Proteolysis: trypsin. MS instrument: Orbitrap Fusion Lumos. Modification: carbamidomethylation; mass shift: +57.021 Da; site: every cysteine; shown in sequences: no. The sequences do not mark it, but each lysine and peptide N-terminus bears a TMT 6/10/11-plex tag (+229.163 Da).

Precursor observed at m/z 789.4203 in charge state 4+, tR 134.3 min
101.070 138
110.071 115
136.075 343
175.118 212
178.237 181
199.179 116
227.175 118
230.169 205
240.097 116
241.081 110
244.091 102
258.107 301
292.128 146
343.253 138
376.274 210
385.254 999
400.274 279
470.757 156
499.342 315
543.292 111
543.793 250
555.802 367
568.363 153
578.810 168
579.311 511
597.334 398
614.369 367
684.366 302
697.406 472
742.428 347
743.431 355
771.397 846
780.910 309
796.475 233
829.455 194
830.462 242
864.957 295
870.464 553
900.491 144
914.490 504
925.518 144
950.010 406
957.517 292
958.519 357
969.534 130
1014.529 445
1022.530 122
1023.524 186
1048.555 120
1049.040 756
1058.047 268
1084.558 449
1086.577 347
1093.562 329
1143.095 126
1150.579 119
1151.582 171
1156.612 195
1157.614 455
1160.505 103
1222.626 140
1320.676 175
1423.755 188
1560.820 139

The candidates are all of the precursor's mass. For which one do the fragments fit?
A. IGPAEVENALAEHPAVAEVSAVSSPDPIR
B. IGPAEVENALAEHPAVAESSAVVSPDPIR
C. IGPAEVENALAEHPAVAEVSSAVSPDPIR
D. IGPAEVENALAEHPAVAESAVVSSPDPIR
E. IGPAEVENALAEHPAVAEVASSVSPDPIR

D = IGPAEVENALAEHPAVAESAVVSSPDPIR. Matched b and y ions stand at 21 for A, 19 for B, 18 for C, 23 for D and 21 for E.

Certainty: 99%
Fragment assignments:
- 110.071: imm(H)
- 175.118: y1+
- 230.169: intact tag
- 244.091: int(EN)
- 343.253: b1+
- 385.254: y3+
- 400.274: b2+
- 568.363: b4+
- 597.334: y5+
- 684.366: y6+
- 697.406: b5+
- 771.397: y7+
- 780.910: b13++
- 796.475: b6+
- 864.957: b15++
- 870.464: y8+
- 914.490: b16++
- 925.518: b7+
- 950.010: b17++
- 969.534: y9+
- 1014.529: b18++
- 1022.530: b8-NH3+
- 1049.040: b19-H2O++
- 1058.047: b19++
- 1084.558: b20-H2O++
- 1093.562: b20++
- 1143.095: b21++
- 1423.755: b12+
- 1560.820: b13+